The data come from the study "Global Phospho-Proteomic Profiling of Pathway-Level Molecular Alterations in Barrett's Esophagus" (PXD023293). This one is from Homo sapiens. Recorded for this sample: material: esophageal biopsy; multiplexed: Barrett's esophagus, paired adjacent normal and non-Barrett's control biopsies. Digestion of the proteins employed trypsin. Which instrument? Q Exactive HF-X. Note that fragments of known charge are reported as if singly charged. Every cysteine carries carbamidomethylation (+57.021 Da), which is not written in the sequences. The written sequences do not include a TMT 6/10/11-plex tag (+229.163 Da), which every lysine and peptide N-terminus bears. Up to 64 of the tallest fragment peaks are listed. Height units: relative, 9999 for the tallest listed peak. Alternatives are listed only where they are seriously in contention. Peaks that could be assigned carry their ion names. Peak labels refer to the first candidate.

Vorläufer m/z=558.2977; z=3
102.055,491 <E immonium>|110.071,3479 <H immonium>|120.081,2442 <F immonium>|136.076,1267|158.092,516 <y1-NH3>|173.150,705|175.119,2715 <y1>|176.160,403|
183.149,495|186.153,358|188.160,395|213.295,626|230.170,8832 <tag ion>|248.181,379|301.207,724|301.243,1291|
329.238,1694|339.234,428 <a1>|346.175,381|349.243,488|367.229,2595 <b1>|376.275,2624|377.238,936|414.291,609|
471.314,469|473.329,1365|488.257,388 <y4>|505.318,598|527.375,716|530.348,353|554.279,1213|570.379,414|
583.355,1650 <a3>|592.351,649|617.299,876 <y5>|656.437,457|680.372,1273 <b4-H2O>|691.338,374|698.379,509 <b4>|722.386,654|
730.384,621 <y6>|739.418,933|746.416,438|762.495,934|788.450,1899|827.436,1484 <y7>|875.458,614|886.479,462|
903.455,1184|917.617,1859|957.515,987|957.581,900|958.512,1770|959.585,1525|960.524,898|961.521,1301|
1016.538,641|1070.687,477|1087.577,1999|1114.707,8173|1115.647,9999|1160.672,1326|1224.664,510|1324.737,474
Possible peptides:
#1 HPFSFPLENQAR at M+1 [90%]
Mods: only the fixed ones
Monoisotopic mass: 1670.8732 Da
Cleavages seen: 7 of 11
Order not shown by the fragments: P2-S4, N9-A11